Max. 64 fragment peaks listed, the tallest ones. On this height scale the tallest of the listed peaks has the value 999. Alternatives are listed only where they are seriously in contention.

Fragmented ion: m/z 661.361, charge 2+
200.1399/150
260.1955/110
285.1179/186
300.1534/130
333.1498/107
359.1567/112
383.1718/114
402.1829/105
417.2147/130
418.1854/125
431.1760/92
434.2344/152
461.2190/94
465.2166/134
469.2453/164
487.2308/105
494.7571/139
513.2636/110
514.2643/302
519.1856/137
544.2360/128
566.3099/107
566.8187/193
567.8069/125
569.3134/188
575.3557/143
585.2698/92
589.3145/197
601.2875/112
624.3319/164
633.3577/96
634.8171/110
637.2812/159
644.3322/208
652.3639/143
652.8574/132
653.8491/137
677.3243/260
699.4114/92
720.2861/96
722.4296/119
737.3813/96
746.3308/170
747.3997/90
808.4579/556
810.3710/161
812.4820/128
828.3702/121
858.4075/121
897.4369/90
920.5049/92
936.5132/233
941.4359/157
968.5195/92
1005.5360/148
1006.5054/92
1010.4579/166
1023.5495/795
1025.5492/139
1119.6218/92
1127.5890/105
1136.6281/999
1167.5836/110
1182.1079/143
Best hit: GQLSQSFNLSKI
Confidence: very high
Chemical formula: C58H96N16O19
Monoisotopic mass: 1320.7038 Da
Backbone bonds with an ion: 6 of 11
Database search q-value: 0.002
Peptide ends: one end was not made by the enzyme
Ions assigned: 260.1955 y2 | 808.4579 y7 | 936.5132 y8 | 1023.5495 y9 | 1136.6281 y10 | 514.2643 b5 | 601.2875 b6 | 1005.5360 y9-H2O | 1006.5054 y9-NH3 | 1119.6218 y10-NH3 | 624.3319 y11-NH3++ | 652.3639 p-H2O++ | 652.8574 p-NH3++

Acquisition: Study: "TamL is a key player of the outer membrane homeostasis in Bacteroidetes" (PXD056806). The sample comes from Flavobacterium johnsoniae. The sample: medium: CYE medium. The peptides come from proteins digested with trypsin. Instrument = timsTOF Pro.